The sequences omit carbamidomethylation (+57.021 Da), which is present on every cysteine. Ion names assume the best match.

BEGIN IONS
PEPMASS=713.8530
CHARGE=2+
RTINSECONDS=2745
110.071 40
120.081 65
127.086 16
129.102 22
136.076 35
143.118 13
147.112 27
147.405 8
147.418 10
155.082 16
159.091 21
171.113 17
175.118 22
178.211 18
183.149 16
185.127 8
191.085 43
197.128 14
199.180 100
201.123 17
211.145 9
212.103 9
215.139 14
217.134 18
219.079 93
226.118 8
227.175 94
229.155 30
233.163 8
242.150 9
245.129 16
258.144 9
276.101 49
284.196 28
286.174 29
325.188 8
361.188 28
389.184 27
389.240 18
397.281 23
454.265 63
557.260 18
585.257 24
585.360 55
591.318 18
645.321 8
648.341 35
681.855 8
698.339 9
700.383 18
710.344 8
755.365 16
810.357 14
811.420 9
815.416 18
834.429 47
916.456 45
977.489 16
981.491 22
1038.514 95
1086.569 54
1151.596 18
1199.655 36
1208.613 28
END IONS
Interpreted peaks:
| m/z | ion |
|---|---|
| 229.155 | y2+ |
| 286.174 | y3+ |
| 454.265 | y5+ |
| 591.318 | y6+ |
| 648.341 | y7+ |
| 834.429 | y8+ |
| 981.491 | y9+ |
| 1038.514 | y10+ |
| 1151.596 | y11+ |
| 1208.613 | y12+ |
| 219.079 | b2+ |
| 276.101 | b3+ |
| 389.184 | b4+ |
| 211.145 | y2-H2O+ |
| 155.082 | b2-CH4SO+ |
| 212.103 | b3-CH4SO+ |
| 325.188 | b4-CH4SO+ |
| 191.085 | a2+ |
| 361.188 | a4+ |
| 681.855 | precursor-CH4SO++ |
| 143.118 | int GL-CO |
| 171.113 | int GL |
| 226.118 | int PAG |
| 242.150 | int AGL |
| 110.071 | Imm-H |
| 120.081 | Imm-F |
| 159.091 | Imm-W |
What it could be: {"M[Oxidation]AGLGFWGHPAGPL": "99%"}
Modified residues: oxidation on M1
Molecular formula: C67H95N17O16S
Precursor mass error: +3.6 ppm
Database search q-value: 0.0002
Order not shown by the fragments: M1-A2, P10-A11, P13-L14

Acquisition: Recorded for this sample: run type: standard; material: synthetic tryptic peptide pool. Spectra were acquired by HCD fragmentation; the instrument was Orbitrap Fusion ETD. These are synthetic peptides, not a digest.